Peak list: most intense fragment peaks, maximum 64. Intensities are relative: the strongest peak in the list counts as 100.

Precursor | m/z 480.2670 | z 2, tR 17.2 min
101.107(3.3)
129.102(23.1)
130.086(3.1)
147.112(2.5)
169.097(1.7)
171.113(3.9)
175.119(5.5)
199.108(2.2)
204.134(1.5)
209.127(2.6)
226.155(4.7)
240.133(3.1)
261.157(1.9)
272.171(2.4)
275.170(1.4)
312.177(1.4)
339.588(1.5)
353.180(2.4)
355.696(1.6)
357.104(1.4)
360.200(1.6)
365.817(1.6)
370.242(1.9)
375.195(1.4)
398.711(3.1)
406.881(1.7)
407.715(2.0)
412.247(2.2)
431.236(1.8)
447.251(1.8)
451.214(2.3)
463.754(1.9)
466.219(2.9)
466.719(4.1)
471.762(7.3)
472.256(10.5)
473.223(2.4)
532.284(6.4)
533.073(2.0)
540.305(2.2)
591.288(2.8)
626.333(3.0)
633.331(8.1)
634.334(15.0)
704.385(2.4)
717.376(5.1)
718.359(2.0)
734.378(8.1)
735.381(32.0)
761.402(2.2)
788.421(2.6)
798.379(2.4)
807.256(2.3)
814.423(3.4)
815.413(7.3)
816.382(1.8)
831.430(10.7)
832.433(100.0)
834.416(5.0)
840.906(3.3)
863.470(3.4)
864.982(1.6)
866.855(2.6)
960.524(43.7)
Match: KPTTTAGQR, probability 90%
Modified residues: none; Chemical formula: C39H70N14O14; Calculated mass: 958.5196 Da; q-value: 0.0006; Stretches of unproven order: G7-Q8
Ion assignments: 101.107: a1+, 175.119: y1+, 209.127: b2-NH3+, 226.155: b2+, 360.200: y3+, 431.236: y4+, 532.284: y5+, 633.331: y6+, 734.378: y7+, 831.430: y8+

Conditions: Sample details: organism: Cuerna striata; material: spermatostyles (pooled from several males); extract: SDS-PAGE gel slice, in-gel tryptic digest; fraction: gel slice 2. Protease used: trypsin. MS/MS acquired on Orbitrap Fusion Lumos.